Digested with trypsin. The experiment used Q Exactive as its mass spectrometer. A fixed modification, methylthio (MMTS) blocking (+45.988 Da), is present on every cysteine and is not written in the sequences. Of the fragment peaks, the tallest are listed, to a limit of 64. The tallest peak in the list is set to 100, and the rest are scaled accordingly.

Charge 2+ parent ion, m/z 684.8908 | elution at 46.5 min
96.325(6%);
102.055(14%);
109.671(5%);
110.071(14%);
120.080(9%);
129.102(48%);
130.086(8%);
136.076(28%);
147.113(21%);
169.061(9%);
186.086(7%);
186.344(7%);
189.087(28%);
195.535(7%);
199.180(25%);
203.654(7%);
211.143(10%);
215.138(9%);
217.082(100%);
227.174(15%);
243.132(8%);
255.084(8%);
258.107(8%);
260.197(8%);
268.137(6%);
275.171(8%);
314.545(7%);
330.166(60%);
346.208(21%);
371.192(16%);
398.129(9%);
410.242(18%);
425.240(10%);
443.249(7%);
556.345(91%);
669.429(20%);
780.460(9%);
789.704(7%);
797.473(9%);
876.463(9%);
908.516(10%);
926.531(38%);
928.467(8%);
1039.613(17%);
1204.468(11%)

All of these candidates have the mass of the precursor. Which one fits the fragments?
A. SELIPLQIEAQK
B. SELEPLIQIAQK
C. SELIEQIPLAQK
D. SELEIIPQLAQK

Select C (SELIEQIPLAQK).

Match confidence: secure
Marked peaks: 147.11 y1 | 275.17 y2 | 346.21 y3 | 556.35 y5 | 669.43 y6 | 926.53 y8 | 1039.61 y9 | 217.08 b2 | 330.17 b3 | 443.25 b4 | 129.10 y1-H2O | 130.09 y1-NH3 | 780.46 y7-NH3 | 908.52 y8-H2O | 425.24 b4-H2O | 189.09 a2 | 199.18 internal-LI-CO | 211.14 internal-IP | 215.14 internal-EL-CO | 227.17 internal-LI | 243.13 internal-EL | 258.11 internal-EQ | 371.19 internal-IEQ | 410.24 internal-PLAQ | 102.06 Imm-E